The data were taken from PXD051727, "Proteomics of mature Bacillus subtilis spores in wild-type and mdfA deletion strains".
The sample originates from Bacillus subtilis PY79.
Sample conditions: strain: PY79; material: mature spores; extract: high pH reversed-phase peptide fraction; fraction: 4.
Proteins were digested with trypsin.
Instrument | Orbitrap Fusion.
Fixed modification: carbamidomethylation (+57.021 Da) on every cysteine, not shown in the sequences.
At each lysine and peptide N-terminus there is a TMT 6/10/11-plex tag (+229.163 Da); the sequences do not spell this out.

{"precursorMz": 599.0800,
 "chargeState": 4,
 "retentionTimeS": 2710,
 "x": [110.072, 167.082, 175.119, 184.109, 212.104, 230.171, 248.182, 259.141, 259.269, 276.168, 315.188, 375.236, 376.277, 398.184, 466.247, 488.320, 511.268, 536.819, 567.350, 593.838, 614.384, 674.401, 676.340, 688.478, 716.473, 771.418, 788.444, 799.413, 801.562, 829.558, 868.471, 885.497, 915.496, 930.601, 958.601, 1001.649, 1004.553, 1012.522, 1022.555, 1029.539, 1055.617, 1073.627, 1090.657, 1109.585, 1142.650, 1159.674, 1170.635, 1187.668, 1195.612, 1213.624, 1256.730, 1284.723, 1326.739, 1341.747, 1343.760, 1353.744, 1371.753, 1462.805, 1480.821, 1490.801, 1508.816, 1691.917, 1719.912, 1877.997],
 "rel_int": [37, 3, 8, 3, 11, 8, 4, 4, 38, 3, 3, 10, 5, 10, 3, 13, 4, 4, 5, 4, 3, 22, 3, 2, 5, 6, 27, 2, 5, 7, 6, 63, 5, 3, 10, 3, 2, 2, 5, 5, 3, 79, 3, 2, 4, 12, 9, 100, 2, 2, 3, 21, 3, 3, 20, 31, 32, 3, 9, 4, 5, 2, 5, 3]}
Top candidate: EKIEDNPSHPNWIVTR
Confidence: secure
Mods: only the fixed ones | Precursor error: +0.2 ppm | Share of listed intensity explained: 84% | Backbone bonds with an ion: 14 of 15 | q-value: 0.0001 | Species: Bacillus subtilis | Precursor neutral mass: 2392.291 Da
Peak assignments:
110.072  imm(H)
175.119  y1
184.109  internal-NP-CO
212.104  internal-NP
230.171  whole tag
259.141  y2-NH3
276.168  y2
375.236  y3
398.184  internal-PNW
488.320  y4
511.268  internal-PNWI
674.401  y5
688.478  a2
716.473  b2
771.418  y6-NH3
788.444  y6
801.562  a3
829.558  b3
868.471  y7-NH3
885.497  y7
930.601  a4
958.601  b4
1004.553  y8-H2O
1022.555  y8
1055.617  b5-H2O
1073.627  b5
1109.585  y9
1159.674  a6
1170.635  b6-NH3
1187.668  b6
1256.730  a7
1284.723  b7
1343.760  a8
1353.744  b8-H2O
1371.753  b8
1480.821  a9
1490.801  b9-H2O
1508.816  b9
1691.917  a11
1719.912  b11